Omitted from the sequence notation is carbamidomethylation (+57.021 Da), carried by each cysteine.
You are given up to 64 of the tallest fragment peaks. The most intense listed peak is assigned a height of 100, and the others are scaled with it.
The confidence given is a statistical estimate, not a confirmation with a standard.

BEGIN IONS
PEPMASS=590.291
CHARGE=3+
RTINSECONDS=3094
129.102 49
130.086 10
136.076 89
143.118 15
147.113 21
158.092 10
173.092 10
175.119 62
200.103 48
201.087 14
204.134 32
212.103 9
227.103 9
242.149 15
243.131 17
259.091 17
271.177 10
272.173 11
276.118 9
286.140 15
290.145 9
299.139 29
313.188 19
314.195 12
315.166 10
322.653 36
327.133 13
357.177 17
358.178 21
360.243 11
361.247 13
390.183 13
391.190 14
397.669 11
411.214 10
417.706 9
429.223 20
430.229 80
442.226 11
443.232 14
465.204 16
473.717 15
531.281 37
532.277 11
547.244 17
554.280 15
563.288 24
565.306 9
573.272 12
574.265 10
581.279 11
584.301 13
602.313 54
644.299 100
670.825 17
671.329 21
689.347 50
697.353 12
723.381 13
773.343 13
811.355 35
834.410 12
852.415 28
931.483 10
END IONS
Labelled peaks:
y1 +R: 175.119
y2 +D: 290.145
y5 +GAE: 547.244
y6 +P: 644.299
y6++: 322.653
y7 +E: 773.343
y12++: 670.825
b3 +KYH: 429.223
b9++: 563.288
y1-NH3: 158.092
b3-H2O: 411.214
b9-H2O++: 554.280
internal PDINKE: 697.353
Imm-Y: 136.076
y12++ 13C: 671.329
Assignment: KYHPDINKEPGAEDR - 0.90
Mods: none
Molecular formula: C76H117N23O26
Calculated monoisotopic mass: 1767.8540 Da
Intensity explained: 32%
Bond coverage: 6 of 14
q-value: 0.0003
Neutral mass: 1767.851 Da

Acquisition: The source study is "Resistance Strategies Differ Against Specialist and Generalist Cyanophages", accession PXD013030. Sample details: organism: Synechococcus; treatment: cyanophage infection. Protein digestion was performed with trypsin. Precursors were fragmented using HCD; instrument: Q Exactive.